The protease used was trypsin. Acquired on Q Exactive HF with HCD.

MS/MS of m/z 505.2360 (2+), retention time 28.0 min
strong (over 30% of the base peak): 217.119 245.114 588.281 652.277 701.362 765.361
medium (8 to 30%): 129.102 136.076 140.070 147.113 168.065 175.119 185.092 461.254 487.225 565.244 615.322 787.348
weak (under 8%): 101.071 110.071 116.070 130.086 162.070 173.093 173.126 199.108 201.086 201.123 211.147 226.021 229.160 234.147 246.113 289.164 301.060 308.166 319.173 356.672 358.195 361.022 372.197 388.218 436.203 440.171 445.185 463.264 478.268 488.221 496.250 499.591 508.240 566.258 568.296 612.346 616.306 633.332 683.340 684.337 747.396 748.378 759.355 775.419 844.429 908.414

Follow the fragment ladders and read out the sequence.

The precursor m/z of 505.2360 at charge 2+ translates to a neutral mass of 1008.457 Da.

y series read C-terminus first; origin at water plus a proton (19.018):
y1 175.119: +156.101 = R
y2 289.164: +114.045 = N
y3 436.203: +147.039 = M(+15.99)
y4 565.244: +129.041 = E
y5 652.277: +87.033 = S
y6 765.361: +113.084 = L/I
y7 908.414: +143.053 = E(+14.02)
From the last y ion up to MH+: 101.05 = T

In the b series, reading runs from the N-terminus and begins at a proton (1.007):
b2 245.114: +244.107 = a mass that would fit F + P, or L/I + M, or M(+15.99) + P
b3 358.195: +113.081 = L/I

The matching sequence is TE(me)ISEM(ox)NR, which has a calculated mass of 1008.455 Da. Caveat: nothing in these steps tells L from I.

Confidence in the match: strong, 90%
Peak labels:
y1 175.119
y2 289.164
y3 436.203
y4 565.244
y5 652.277
y6 765.361
y7 908.414
b2 245.114
b3 358.195
y5-CH4SO 588.281
y6-CH4SO 701.362
a2 217.119
int. IS 201.123